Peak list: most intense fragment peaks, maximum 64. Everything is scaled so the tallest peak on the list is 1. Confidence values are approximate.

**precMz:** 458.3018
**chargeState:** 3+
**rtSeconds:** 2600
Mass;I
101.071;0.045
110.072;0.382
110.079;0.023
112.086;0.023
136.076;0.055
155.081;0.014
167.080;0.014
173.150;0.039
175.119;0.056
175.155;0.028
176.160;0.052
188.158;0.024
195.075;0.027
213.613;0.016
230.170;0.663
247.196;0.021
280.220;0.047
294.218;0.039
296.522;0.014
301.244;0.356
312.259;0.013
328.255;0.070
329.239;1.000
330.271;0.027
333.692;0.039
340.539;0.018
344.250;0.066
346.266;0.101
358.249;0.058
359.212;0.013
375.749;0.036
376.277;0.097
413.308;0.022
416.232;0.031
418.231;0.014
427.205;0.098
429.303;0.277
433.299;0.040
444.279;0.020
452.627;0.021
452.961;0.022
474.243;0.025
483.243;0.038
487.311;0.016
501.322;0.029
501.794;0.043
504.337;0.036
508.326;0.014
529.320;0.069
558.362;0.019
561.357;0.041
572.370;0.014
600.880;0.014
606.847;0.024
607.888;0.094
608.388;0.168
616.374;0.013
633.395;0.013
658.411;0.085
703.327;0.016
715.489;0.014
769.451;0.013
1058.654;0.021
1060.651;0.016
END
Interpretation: (+229.16)-K(+229.16)QPGAGK(+229.16) [probable, 90%]
PTMs: a TMT 6/10/11-plex tag on the N-terminus, a TMT 6/10/11-plex tag on K1 and a TMT 6/10/11-plex tag on K7
Molecular formula: C53[13C]12H112N13[15N]3O15
Monoisotopic mass: 1371.8807 Da
Share of listed intensity explained: 24%
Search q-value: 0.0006
Source protein: Neuronal pentraxin 1 (NPTX1, A0A8C0PWX4)
Location: 109-115
Protein's organism: Canis lupus
Residues the ladder does not order: none
Assigned peaks: 230.170 -> cleaved tag | 376.277 -> y1 | 658.411 -> y5 | 358.249 -> b2 2+ | 101.071 -> Q immonium | 561.357 -> y4 | 433.299 -> y2 | 294.218 -> b1 2+ | 504.337 -> y3 | 452.961 -> prec-NH3 3+ 13C | 452.627 -> prec-NH3 3+ | 487.311 -> y3-NH3 | 715.489 -> b2 | 769.451 -> y6-NH3

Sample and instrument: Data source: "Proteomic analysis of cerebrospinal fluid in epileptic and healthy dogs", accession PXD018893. Sample: Canis lupus familiaris. Experimental condition: material: cerebrospinal fluid. Proteolysis was carried out with trypsin. Tandem mass spectra were obtained on Q Exactive Plus.